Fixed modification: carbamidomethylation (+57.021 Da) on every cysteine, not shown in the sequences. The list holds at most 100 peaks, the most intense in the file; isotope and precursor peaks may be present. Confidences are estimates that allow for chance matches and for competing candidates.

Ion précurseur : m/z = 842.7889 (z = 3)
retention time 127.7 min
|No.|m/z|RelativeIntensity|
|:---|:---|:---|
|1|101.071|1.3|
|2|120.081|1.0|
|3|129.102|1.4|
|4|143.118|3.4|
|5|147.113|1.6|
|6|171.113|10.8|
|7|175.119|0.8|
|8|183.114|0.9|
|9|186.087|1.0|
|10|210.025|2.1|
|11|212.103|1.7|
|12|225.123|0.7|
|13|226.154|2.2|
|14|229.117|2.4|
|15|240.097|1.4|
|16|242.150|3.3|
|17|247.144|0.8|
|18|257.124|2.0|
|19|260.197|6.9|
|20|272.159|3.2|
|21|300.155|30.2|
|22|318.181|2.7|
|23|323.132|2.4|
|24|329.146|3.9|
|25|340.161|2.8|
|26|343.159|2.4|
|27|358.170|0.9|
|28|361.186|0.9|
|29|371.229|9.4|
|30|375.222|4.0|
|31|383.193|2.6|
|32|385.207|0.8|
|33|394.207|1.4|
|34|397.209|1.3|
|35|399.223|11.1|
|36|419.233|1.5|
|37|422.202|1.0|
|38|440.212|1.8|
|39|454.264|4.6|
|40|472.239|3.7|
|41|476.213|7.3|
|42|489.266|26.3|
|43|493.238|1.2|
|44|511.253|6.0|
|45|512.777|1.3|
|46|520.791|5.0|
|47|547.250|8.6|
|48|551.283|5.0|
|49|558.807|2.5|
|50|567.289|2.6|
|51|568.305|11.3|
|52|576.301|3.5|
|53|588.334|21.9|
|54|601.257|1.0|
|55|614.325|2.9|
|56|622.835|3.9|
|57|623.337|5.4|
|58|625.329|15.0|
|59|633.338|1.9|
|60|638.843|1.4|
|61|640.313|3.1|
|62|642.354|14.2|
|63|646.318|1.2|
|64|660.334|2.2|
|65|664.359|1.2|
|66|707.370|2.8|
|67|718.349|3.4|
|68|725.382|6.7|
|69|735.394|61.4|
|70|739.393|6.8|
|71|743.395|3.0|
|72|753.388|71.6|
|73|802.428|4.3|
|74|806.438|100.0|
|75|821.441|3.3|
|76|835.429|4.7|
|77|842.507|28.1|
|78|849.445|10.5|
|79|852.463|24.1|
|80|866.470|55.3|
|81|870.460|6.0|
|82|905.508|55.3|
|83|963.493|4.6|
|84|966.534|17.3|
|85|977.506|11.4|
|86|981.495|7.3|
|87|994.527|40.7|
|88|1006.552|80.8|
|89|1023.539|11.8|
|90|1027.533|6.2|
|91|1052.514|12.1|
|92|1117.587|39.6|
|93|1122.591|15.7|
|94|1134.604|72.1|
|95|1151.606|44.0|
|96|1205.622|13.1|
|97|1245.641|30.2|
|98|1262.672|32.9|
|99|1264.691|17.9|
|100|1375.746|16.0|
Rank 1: VAEVPKDLNGQLQQTVAFVNDLK (0.99)
PTMs: none; Calculated monoisotopic mass: 2525.3490 Da; Matched intensity: 67%; Bond coverage: 18 of 22; Protein match: Uncharacterized protein (CHLRE_09g398700v5, A0A2K3DCZ6); Position in protein: 52-74; Neutral mass: 2525.345 Da; Order not fixed by the main ion series: V1-A2, P5-D7, L8-N9
Explained peaks: imm(Q) (101.071); imm(F) (120.081); y(1)-H2O (129.102); a(2) (143.118); y(1) (147.113); b(2) (171.113); int. GQ (186.087); int. PK (226.154); int. EV (229.117); int. QL (242.150); int. FV (247.144); int. QQ (257.124); y(2) (260.197); a(3) (272.159); b(3) (300.155); int. VAF (318.181); int. VND (329.146); int. QQT-H2O (340.161); int. DLN (343.159); int. QQT (358.170); int. FVN (361.186); a(4) (371.229); y(3) (375.222); int. AEVP (397.209); b(4) (399.223); int. EVPK (454.264); y(4)-NH3 (472.239); int. FVND (476.213); y(4) (489.266); y(10)-H2O^2 (558.807); int. PKDLN (568.305); b(11)^2 (576.301); y(5) (588.334); y(11)-H2O^2 (622.835); y(11)-H2O^2 iso1 (623.337); int. PKDLNG (625.329); y(6) (735.394); b(7) (739.393); b(15)-H2O^2 (802.428); y(7) (806.438); y(8) (905.508); b(9) (966.534); y(9) (1006.552); b(10) (1023.539); y(10)-NH3 (1117.587); y(10) (1134.604); b(11) (1151.606); y(22)-NH3^2 (1205.622); y(11)-NH3 (1245.641); y(11) (1262.672); b(12) (1264.691); y(12) (1375.746)

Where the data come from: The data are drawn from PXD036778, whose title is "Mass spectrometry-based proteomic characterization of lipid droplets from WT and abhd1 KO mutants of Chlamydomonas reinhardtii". The sample was taken from Chlamydomonas reinhardtii. The protein sample was treated with trypsin for digestion. Instrument: Q Exactive HF.